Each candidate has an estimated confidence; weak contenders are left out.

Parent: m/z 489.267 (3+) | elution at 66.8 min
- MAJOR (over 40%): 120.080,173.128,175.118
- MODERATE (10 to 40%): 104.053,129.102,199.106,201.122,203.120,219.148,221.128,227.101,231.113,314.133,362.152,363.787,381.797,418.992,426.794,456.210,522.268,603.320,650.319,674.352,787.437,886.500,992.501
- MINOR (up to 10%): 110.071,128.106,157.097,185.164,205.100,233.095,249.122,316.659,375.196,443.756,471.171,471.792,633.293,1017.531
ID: SIFTMVLAGGKGER
Confidence: high
Molecular formula: C64H108N18O19S | Calculated mass: 1464.7759 Da | Species: Nitrospira moscoviensis | Neutral mass: 1464.779 Da
Fragment ions:
104.053	M immonium
120.080	F immonium
173.128	a2
175.118	y1
201.122	b2
203.120	int(MV-CO)
205.100	int(TM-CO)
221.128	int(FT-CO)
231.113	int(MV)
233.095	int(TM)
249.122	int(FT)
443.756	y9++
603.320	y6
674.352	y7
787.437	y8
886.500	y9
1017.531	y10

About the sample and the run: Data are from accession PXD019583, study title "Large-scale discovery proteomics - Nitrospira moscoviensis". Organism of origin: Nitrospira moscoviensis. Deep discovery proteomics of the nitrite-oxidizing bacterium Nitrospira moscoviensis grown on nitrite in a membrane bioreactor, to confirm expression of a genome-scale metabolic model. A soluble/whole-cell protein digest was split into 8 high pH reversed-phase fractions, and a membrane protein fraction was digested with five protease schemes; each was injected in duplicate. Sample details: run type: fraction series; strain: M-1; genome: NZ_CP011801.1; material: cells; medium: NOB mineral salts medium with nitrite; setting: membrane bioreactor, steady state; extract: soluble protein fraction, high pH reversed-phase fractionated; fraction: high pH fraction 8. Protease: trypsin. Mass spectrometer: Q Exactive.